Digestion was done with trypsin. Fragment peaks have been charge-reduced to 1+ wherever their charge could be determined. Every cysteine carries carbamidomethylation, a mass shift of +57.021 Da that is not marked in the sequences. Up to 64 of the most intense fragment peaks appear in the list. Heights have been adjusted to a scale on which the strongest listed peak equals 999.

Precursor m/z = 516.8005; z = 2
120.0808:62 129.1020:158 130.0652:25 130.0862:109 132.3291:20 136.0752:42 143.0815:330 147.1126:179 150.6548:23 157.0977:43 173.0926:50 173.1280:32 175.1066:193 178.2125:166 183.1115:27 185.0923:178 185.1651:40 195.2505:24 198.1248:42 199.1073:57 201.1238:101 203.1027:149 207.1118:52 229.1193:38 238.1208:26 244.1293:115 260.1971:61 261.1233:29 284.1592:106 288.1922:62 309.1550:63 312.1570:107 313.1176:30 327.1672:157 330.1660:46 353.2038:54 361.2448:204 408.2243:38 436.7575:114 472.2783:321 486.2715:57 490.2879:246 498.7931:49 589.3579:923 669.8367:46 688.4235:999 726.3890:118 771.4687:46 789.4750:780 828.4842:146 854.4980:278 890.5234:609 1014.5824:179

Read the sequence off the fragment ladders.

For precursor m/z 516.8005 and charge 2+: neutral mass 1031.586 Da.

Reading the y ions from the C-terminus, with water plus a proton (19.018) as the start:
y1 147.1126: +128.0948 = K
y2 260.1971: +113.0845 = L/I
y3 361.2448: +101.0477 = T
y4 490.2879: +129.0431 = E
y5 589.3579: +99.0700 = V
y6 688.4235: +99.0656 = V
y7 789.4750: +101.0515 = T
y8 890.5234: +101.0484 = T
Difference between MH+ and the last y ion: 142.07 = maybe A + A

b ladder, starting at 1.007 for a proton, read from the N-terminus:
b2 143.0815: +142.0742 = maybe A + A
b3 244.1293: +101.0478 = T

So far the sequence reads [142.0742 Da]TTVVETLK, with masses in place of the unread parts. Each L may be isoleucine.

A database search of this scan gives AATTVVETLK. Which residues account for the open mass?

142.0742 Da is AA, whose residues add up to 142.074.
Its calculated mass is 1031.586 Da, and the precursor gives 1031.586.

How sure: 0.99
Fragment assignments:
m/z 129.1020: y(1)-H2O
m/z 130.0862: y(1)-NH3
m/z 143.0815: b(2)
m/z 147.1126: y(1)
m/z 173.0926: int(AT)
m/z 173.1280: int(TV-CO)
m/z 175.1066: int(TT-CO)
m/z 183.1115: int(TV-H2O)
m/z 185.0923: int(TT-H2O)
m/z 201.1238: int(TV)
m/z 203.1027: int(TT)
m/z 229.1193: int(VE)
m/z 244.1293: b(3)
m/z 260.1971: y(2)
m/z 312.1570: int(VET-H2O)
m/z 327.1672: b(4)-H2O
m/z 330.1660: int(VET)
m/z 361.2448: y(3)
m/z 436.7575: y(8)-H2O++
m/z 472.2783: y(4)-H2O
m/z 490.2879: y(4)
m/z 589.3579: y(5)
m/z 688.4235: y(6)
m/z 771.4687: y(7)-H2O
m/z 789.4750: y(7)
m/z 890.5234: y(8)